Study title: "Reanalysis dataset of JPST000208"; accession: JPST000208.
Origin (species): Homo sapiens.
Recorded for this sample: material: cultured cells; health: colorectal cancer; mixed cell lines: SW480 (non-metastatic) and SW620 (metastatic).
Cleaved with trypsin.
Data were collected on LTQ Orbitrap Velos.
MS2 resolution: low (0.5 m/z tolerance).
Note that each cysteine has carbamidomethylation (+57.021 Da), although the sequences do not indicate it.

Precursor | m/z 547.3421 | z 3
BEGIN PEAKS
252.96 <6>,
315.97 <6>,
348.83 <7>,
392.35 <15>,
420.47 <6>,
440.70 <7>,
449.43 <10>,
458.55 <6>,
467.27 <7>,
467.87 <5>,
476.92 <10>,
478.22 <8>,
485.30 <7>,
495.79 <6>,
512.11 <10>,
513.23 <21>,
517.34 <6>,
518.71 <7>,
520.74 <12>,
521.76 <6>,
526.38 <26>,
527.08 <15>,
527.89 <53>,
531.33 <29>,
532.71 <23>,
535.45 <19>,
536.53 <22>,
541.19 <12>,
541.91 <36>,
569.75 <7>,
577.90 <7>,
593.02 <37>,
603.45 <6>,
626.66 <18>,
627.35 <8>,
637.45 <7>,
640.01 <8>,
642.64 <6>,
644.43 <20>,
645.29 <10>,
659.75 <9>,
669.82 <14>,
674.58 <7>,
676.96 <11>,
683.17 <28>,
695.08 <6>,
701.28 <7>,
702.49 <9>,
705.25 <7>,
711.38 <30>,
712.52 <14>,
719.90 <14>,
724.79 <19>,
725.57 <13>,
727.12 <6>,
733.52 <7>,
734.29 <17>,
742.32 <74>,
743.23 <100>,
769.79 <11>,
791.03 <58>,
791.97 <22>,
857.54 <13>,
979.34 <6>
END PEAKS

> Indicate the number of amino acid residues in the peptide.
Residues: 14.

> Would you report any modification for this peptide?
Nope.

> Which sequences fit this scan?
RPLFIRNVLAAITR
How sure: confident

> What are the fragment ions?
392.35 (b6^2) | 449.43 (b7^2) | 513.23 (y5-18) | 531.33 (y5) | 626.66 (b11^2) | 627.35 (b5 or y6-17) | 637.45 (y11^2) | 644.43 (y6) | 645.29 (y6 13C) | 683.17 (b12^2) | 742.32 (y13^2) | 857.54 (y8)

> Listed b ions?
b6, b7, b11 and b12.

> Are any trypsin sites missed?
The missed-cleavage count is 1, with no cut after R6.